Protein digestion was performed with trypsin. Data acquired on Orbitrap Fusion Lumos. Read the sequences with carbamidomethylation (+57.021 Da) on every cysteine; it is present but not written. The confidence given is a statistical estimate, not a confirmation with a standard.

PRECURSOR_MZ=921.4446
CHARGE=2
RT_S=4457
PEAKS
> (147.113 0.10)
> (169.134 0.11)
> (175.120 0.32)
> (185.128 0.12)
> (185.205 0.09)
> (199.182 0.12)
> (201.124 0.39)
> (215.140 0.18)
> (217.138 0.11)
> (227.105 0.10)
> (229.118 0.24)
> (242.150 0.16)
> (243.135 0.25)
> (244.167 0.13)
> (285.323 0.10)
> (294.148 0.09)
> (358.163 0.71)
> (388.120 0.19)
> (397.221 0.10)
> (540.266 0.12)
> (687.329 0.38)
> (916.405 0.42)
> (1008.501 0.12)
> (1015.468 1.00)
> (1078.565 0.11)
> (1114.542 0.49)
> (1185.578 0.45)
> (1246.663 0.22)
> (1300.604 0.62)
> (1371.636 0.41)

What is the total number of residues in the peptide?
It contains 16 residues.

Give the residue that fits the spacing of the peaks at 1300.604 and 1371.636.
The two peaks differ by 71.032; this matches alanine (A), residue mass 71.037.

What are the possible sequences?
LEDLADAVVNDFAYMR
Confidence in the match: 0.99
Also possible: none

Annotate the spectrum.
175.120 y1 | 185.128 int LA | 201.124 int DL-CO | 215.140 a2 | 229.118 int DL | 243.135 b2 | 358.163 b3 | 540.266 y4 | 687.329 y5 | 916.405 y7 | 1015.468 y8 | 1114.542 y9 | 1185.578 y10 | 1300.604 y11 | 1371.636 y12